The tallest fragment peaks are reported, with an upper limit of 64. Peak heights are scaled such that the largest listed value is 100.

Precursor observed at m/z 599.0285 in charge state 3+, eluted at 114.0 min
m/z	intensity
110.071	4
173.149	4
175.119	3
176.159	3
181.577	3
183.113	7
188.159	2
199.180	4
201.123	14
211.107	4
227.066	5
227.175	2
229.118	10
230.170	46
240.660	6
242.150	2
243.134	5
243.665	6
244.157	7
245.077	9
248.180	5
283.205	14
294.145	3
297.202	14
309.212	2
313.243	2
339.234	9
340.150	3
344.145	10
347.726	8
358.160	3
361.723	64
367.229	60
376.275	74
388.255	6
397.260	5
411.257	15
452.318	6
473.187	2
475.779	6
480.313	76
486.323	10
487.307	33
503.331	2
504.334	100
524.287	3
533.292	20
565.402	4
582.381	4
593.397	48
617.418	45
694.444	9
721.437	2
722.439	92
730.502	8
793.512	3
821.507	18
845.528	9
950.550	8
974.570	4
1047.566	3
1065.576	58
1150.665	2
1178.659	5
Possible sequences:
1) (+229.16)-HLLEVEDLLQK(+229.16) (99%)
Calculated mass: 1794.0657 Da | Precursor mass error: -1.1 ppm | Explained intensity: 92% | Backbone bonds with an ion: 10 of 10 | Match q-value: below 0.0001 | Protein match: Spectrin beta chain, erythrocytic (Sptb, P15508) | Measured neutral mass: 1794.064 Da
Interpreted peaks:
* 110.071 = H immonium
* 199.180 = LL-CO internal
* 201.123 = EV-CO internal
* 211.107 = EV-H2O internal
* 227.066 = ED-H2O internal
* 227.175 = LL internal
* 229.118 = EV internal
* 230.170 = whole tag
* 240.660 = b2++
* 242.150 = LQ internal
* 243.134 = LE internal
* 244.157 = y2-NH3++
* 245.077 = ED internal
* 297.202 = b3++
* 309.212 = y3++
* 339.234 = a1
* 340.150 = EVE-H2O internal
* 344.145 = VED internal
* 358.160 = EVE internal
* 361.723 = b4++
* 367.229 = b1
* 376.275 = y1
* 411.257 = b5++
* 452.318 = a2
* 473.187 = EVED internal
* 475.779 = b6++
* 480.313 = b2
* 486.323 = y2-H2O
* 487.307 = y2-NH3
* 504.334 = y2
* 524.287 = b7-H2O++
* 533.292 = b7++
* 565.402 = a3
* 593.397 = b3
* 617.418 = y3
* 694.444 = a4
* 722.439 = b4
* 730.502 = y4
* 793.512 = a5
* 821.507 = b5
* 845.528 = y5
* 950.550 = b6
* 974.570 = y6
* 1047.566 = b7-H2O
* 1065.576 = b7
* 1150.665 = a8
* 1178.659 = b8

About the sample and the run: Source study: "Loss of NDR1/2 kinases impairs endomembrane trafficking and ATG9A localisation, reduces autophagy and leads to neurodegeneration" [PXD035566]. Source organism: Mus musculus. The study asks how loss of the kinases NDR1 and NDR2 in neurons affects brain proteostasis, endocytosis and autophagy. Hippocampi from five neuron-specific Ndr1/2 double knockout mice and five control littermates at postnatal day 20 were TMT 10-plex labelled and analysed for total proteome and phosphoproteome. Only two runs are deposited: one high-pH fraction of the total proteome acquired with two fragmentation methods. Proteins were digested with trypsin. Spectra from Orbitrap Eclipse, fragmentation method HCD.